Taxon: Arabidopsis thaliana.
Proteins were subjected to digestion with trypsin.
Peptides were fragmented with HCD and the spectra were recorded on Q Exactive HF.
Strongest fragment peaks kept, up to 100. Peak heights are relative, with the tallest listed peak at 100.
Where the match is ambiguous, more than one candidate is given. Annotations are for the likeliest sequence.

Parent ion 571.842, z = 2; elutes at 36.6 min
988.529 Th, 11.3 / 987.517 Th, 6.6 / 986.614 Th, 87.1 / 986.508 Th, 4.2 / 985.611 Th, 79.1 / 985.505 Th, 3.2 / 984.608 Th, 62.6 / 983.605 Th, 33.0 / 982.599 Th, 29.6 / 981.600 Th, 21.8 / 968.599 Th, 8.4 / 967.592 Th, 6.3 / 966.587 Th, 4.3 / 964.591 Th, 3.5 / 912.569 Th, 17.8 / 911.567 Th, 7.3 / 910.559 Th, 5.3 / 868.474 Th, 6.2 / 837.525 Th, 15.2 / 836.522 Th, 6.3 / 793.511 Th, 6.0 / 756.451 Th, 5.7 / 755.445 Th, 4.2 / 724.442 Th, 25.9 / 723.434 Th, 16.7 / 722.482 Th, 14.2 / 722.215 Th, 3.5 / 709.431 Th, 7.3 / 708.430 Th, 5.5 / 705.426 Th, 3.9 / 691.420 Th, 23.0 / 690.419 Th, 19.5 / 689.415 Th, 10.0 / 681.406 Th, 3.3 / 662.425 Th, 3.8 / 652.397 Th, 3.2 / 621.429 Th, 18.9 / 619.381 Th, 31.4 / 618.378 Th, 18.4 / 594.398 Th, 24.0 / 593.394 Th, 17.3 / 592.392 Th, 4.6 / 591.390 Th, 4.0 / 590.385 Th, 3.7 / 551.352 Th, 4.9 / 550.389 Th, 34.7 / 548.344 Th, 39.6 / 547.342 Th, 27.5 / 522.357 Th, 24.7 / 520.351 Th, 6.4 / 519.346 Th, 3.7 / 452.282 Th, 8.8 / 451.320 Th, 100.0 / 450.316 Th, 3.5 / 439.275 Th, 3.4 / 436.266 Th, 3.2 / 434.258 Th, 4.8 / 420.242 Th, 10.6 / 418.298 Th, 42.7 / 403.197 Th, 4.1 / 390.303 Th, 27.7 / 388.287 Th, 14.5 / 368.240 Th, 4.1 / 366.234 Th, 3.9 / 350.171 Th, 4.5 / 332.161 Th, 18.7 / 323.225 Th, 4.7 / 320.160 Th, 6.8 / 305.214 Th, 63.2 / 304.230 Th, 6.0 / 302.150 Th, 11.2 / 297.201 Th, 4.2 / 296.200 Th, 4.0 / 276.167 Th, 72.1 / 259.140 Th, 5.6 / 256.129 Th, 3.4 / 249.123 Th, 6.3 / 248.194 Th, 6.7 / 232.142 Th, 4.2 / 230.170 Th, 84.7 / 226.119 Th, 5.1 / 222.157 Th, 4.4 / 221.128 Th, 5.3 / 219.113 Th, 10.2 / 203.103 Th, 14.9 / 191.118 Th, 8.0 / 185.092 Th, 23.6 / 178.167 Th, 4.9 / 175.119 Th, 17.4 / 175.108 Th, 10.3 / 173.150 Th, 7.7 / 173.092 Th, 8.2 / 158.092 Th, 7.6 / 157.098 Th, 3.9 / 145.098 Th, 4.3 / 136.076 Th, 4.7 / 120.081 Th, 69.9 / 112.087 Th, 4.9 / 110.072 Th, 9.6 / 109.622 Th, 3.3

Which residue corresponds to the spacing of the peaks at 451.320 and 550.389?
Between the peaks lies a gap of 99.069, matching valine (V), for which the residue mass is 99.068.

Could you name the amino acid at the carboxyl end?
Lysine, symbol K.

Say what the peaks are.
  120.081 immonium F
  175.108 a2
  185.092 b2-H2O
  203.103 b2
  305.214 tag ion
  332.161 b3-H2O
  350.171 b3
  403.197 b4-H2O
  451.320 y1
  550.389 y2
  621.429 y3
  793.511 y5

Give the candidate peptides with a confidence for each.
TTFATAVK[+304.2071] (prob. 0.99)

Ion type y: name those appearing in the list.
y1, y2, y3 and y5.

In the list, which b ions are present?
b2 and b3.

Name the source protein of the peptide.
Protein PLASTID TRANSCRIPTIONALLY ACTIVE 14 (PTAC14, Q84JF5), residues 451 to 458 (shared; other genes: 3).